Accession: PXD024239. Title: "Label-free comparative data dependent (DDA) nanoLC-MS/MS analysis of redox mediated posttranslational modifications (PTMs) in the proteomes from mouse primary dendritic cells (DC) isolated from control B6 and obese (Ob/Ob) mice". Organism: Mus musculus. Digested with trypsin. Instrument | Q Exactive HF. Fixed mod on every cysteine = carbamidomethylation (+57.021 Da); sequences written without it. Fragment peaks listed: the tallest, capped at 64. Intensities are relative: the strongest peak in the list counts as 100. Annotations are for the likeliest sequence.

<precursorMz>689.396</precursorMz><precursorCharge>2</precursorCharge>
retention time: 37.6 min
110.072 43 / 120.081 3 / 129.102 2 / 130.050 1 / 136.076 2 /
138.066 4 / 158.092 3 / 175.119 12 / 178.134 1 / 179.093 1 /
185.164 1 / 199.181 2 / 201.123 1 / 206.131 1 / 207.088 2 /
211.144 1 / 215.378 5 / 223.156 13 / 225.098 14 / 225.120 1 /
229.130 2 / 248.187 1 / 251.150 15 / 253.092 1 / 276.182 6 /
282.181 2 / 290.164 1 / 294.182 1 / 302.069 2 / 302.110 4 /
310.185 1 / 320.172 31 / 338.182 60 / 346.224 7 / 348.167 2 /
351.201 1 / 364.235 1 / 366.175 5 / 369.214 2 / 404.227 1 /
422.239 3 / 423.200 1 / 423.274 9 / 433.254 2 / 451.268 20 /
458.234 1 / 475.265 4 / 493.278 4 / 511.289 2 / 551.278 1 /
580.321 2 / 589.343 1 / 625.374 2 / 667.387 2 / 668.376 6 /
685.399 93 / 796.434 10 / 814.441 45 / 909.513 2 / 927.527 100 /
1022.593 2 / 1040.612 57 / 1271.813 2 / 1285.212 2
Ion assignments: 175.119 y1; 404.227 y4; 475.265 y5; 685.399 y7; 814.441 y8; 927.527 y9; 1040.612 y10; 589.343 y11²⁺; 201.123 b2; 338.182 b3; 451.268 b4; 158.092 y1-NH3; 229.130 y2-NH3; 458.234 y5-NH3; 667.387 y7-H2O; 668.376 y7-NH3; 796.434 y8-H2O; 909.513 y9-H2O; 1022.593 y10-H2O; 320.172 b3-H2O; 433.254 b4-H2O; 310.185 a3; 423.274 a4; 207.088 internal SH-H2O; 211.144 internal PL; 223.156 internal HL-CO; 225.098 internal SH; 251.150 internal HL; 282.181 internal PLA; 364.235 internal HLI; 369.214 internal PLAS; 493.278 internal HLIE; 511.289 internal PLASAA; 110.072 imm H
Top candidate: ISHLIEPLASAAR
Posterior probability: 0.99
PTMs: none; Share of listed intensity explained: 89%; Cleavages seen: 8 of 12; Protein: Talin-1 (Tln1, P26039); Neutral mass: 1376.777 Da; Order not shown by the fragments: I1-S2, P7-L8, S10-A12